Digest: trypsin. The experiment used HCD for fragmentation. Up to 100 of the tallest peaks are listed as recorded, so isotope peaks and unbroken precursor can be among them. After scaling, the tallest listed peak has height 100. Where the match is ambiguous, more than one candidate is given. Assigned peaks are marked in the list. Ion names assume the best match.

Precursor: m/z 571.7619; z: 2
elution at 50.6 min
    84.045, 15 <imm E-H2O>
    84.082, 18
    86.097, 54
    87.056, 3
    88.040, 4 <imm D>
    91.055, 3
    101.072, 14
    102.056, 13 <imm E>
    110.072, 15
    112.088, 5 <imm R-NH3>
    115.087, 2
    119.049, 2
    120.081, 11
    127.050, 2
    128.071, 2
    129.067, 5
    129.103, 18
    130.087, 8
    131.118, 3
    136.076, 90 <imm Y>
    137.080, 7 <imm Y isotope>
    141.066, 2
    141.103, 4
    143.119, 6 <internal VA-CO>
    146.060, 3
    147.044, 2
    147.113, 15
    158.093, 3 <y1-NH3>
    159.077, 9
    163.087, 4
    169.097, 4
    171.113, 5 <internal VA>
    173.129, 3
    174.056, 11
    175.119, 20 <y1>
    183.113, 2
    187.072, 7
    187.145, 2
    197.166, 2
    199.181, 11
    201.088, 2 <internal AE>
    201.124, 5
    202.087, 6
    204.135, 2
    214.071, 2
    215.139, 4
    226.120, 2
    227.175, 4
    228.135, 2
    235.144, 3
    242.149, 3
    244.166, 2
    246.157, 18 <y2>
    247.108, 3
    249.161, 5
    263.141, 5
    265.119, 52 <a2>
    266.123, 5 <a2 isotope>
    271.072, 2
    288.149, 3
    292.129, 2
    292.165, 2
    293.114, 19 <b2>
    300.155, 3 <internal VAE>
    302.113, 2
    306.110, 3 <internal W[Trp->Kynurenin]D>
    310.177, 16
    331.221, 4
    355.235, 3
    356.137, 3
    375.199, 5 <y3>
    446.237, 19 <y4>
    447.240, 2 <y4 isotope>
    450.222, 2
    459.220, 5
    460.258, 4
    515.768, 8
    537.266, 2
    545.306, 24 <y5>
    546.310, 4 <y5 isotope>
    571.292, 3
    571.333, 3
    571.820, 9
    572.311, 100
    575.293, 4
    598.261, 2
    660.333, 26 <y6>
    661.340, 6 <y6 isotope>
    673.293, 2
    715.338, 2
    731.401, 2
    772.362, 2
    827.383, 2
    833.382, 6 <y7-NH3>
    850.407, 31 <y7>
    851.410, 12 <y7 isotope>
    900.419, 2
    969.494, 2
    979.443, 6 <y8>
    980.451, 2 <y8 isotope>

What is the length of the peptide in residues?
Number of residues: 9.

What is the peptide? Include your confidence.
YEW[Trp->Kynurenin]DVAEAR (90%)

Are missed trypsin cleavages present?
There are none.

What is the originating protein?
Elongation factor 2 (EEF2, P13639), residues 639 to 647.

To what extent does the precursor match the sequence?
Calc. m/z 571.7593, error +4.6 ppm.

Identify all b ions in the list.
b2.